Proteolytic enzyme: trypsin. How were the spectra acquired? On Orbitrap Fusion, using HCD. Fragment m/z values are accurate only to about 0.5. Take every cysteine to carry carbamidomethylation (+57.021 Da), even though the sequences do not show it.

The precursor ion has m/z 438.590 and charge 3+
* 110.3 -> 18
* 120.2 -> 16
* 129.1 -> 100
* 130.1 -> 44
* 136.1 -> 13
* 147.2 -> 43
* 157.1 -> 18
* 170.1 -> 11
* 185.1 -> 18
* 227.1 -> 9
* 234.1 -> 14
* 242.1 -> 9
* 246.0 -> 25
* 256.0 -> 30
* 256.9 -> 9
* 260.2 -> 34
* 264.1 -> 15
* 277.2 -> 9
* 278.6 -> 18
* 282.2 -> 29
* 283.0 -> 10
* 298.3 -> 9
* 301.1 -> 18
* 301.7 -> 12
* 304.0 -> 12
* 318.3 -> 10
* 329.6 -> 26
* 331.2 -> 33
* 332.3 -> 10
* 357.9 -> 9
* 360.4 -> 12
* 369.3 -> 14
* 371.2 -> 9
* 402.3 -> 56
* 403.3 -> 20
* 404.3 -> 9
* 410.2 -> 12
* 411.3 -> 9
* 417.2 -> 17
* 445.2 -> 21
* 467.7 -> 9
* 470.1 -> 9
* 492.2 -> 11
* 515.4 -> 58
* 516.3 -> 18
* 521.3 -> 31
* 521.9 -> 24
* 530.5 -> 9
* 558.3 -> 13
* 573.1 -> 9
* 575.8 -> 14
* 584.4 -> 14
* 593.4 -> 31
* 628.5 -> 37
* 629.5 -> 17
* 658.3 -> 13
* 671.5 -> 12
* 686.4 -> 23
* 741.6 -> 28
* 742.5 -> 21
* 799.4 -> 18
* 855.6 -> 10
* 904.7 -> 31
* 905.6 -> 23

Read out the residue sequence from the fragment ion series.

Charge 3+ and m/z 438.590 put the neutral mass of the precursor at 1312.748 Da.

The y-ion series, read from the C-terminus, with a start of 19.018 (water plus a proton):
y1 147.2: +128.2 = K/Q
y2 260.2: +113.0 = L/I
y3 331.2: +71.0 = A
y4 402.3: +71.1 = A
y5 515.4: +113.1 = L/I
y6 628.5: +113.1 = L/I
y7 741.6: +113.1 = L/I
y8 904.7: +163.1 = Y
Gap from the last y ion to MH+: 409.1 = an unassigned stretch

b ladder as read from the N-terminus, with a proton (1.007) as the base:
b 129.1: +128.1 = perhaps K/Q, or A + G (order unknown)
b 410.2: +281.1 = an unassigned stretch
b 686.4: +276.2 = perhaps E + F, or E + M(+15.99), or L/I + Y (order unknown)
b 799.4: +113.0 = L/I

These steps get as far as {128.1}{281.1}YLLLAAL(K/Q), leaving the gaps open. Any L could be I.

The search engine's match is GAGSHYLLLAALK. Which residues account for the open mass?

128.1 Da is GA, whose residues add up to 128.059.
281.1 Da is GSH, whose residues add up to 281.112.
Whole peptide: calculated 1312.750 Da, measured 1312.748.

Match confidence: confident, 99%
Annotation: [(129.1, "b2"), (515.4, "y5"), (402.3, "y4"), (147.2, "y1"), (628.5, "y6"), (260.2, "y2"), (331.2, "y3"), (593.4, "y11^2"), (521.3, "y9^2"), (904.7, "y8"), (741.6, "y7"), (686.4, "b7"), (905.6, "y8 isotope"), (403.3, "y4 isotope"), (799.4, "b8"), (516.3, "y5 isotope"), (110.3, "imm H"), (629.5, "y6 isotope"), (584.4, "b12^2 or y11-H2O^2"), (136.1, "imm Y"), (410.2, "b5")]